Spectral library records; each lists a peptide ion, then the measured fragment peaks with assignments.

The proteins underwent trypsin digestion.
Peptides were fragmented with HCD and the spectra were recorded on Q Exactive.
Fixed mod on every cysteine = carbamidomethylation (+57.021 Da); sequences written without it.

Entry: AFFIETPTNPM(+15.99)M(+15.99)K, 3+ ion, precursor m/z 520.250
(120.081;100) [immonium F]
(129.102;5) [y1-H2O]
(136.076;12)
(147.113;4) [y1]
(171.113;6) [int. TP-CO]
(181.097;4) [int. TP-H2O]
(191.118;63) [a2]
(199.108;5) [int. TP]
(213.087;5)
(215.139;5) [int. IE-CO]
(219.113;27) [b2]
(233.128;5)
(233.165;40) [int. FI-CO]
(234.124;6)
(240.134;7)
(243.134;8) [int. IE]
(245.096;6) [int. PM(+15.99)]
(261.123;4)
(261.160;17) [int. FI]
(267.149;5)
(269.622;7) [y4²⁺]
(294.148;6) [y2]
(295.141;6) [int. PTN-H2O]
(299.062;10)
(313.151;4) [int. PTN]
(332.161;4)
(366.181;13) [b3]
(390.202;6) [int. FIE]
(410.240;6)
(425.693;7) [y7²⁺]
(474.238;21) [y4-CH4SO]
(538.237;29) [y4]
(588.280;7) [y10-H2O²⁺]
(652.280;9) [y5]
(668.255;4)
(753.325;4) [y6]
(763.312;4)
(786.381;8) [y7-CH4SO]
(832.368;4) [y7-H2O]
(850.379;8) [y7]
Chance of being right: 99%

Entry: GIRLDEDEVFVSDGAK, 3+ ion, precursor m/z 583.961
(121.084;7)
(129.102;23) [y1-H2O]
(130.086;7) [y1-NH3]
(143.118;18) [a2]
(147.113;14) [y1]
(171.113;8) [b2]
(191.118;33)
(219.113;24)
(219.149;28) [int. VF-CO]
(234.145;8)
(245.077;10) [int. DE]
(247.144;11) [int. VF]
(260.087;7) [int. SDG]
(275.171;34) [y3]
(276.134;35)
(291.166;8)
(331.125;7) [int. SDGA]
(347.208;18)
(362.206;7)
(375.202;11)
(390.198;11) [y4]
(477.230;66) [y5]
(555.324;14) [b5]
(576.299;53) [y6]
(637.330;8) [b11²⁺]
(684.367;12) [b6]
(694.351;40)
(699.378;6)
(723.366;83) [y7]
(763.377;5)
(793.420;52)
(799.393;48) [b7]
(817.440;6)
(822.435;13) [y8]
(900.442;13) [a8]
(928.436;100) [b8]
(949.510;24)
(999.509;9) [a9]
(1027.504;30) [b9]
(1174.574;6) [b10]
Chance of being right: 99%

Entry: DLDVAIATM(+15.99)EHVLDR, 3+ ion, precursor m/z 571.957
(120.081;11)
(129.102;11)
(136.076;6)
(157.134;17) [int. AI-CO]
(175.119;19) [y1]
(183.113;6)
(185.129;14) [int. AI]
(187.108;19) [int. DV-CO]
(201.123;100) [a2]
(215.103;18) [int. DV]
(219.149;12)
(229.118;37) [b2]
(233.129;8)
(247.144;8)
(261.124;8)
(286.140;21) [int. DVA]
(344.145;44) [b3]
(403.230;9) [y3]
(502.298;8) [y4]
(508.746;13) [y8²⁺]
(512.265;10) [y9-CH4SO²⁺]
(515.274;7)
(535.259;6) [y9-H2O²⁺]
(544.264;21) [y9²⁺]
(600.806;10) [y10²⁺]
(604.327;7) [y11-CH4SO²⁺]
(636.324;10) [y11²⁺]
(639.358;12) [y5]
(670.352;12)
(768.399;9) [y6]
(769.418;12)
(784.365;8)
(851.438;7) [y7-CH4SO]
(897.450;6)
(915.437;6) [y7]
(932.483;8)
(952.485;10) [y8-CH4SO]
(1016.483;8) [y8]
(1023.522;16) [y9-CH4SO]
(1087.521;14) [y9]
Chance of being right: 99%

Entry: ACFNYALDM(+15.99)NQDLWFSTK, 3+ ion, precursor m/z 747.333
(157.134;25) [int. AL-CO]
(159.092;81)
(185.129;18) [int. AL]
(204.080;28) [a2]
(215.049;36)
(229.118;17) [int. LD]
(232.075;84) [b2]
(234.145;17)
(235.108;16) [int. YA]
(248.161;36) [y2]
(262.119;32) [int. FN]
(263.070;22) [int. DM(+15.99)]
(278.114;17) [int. NY]
(288.134;17)
(301.130;17)
(335.193;100) [y3]
(341.161;17)
(349.151;19) [int. NYA]
(404.251;16)
(425.182;19) [int. FNY]
(482.261;80) [y4]
(493.187;14) [b4]
(540.257;25)
(558.268;32)
(620.325;15)
(656.250;28) [b5]
(668.341;57) [y5]
(712.341;16)
(767.394;24)
(768.396;26)
(781.425;32) [y6]
(804.423;16)
(804.923;24)
(864.494;15)
(880.481;16)
(881.483;21)
(896.452;53) [y7]
(928.493;17)
(1024.511;14) [y8]
(1138.555;22) [y9]
Chance of being right: 99%